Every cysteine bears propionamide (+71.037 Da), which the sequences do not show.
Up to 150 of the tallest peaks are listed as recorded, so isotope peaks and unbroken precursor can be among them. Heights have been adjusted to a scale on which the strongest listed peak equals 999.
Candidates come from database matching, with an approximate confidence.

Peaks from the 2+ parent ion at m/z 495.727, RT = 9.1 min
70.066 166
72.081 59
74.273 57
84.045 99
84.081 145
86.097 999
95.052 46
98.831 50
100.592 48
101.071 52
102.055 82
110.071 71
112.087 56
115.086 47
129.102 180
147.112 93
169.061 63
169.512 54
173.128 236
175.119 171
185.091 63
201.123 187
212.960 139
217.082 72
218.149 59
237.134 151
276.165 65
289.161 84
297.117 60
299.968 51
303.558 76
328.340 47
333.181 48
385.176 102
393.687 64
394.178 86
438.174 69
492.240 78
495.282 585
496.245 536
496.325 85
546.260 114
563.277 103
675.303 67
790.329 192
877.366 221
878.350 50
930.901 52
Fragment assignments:
84.045: E-18 immonium
86.097: L/I immonium
101.071: Q immonium
102.055: E immonium
112.087: R-17 immonium
173.128: a_2
175.119: y_1
201.123: b_2
289.161: y_2
546.260: y_4
675.303: y_5
790.329: y_6
877.366: y_7
Candidate peptides: {"LSDEQENR": 0.99}
Mods: none; Calculated monoisotopic mass: 989.4414 Da; Share of listed intensity explained: 41%; Protein: Rab11 family-interacting protein 3 (RAB11FIP3, A0A3Q1LHY8); Precursor neutral mass: 989.439 Da

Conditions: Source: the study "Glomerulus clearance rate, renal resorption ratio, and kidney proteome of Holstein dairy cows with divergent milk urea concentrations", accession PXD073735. Sample species: Bos taurus. Conditions of this sample: strain: German Holstein; material: kidney cortex and medulla; medium: total mixed ration, 15% crude protein. The protein sample was treated with trypsin for digestion. The spectra were recorded on Q Exactive HF.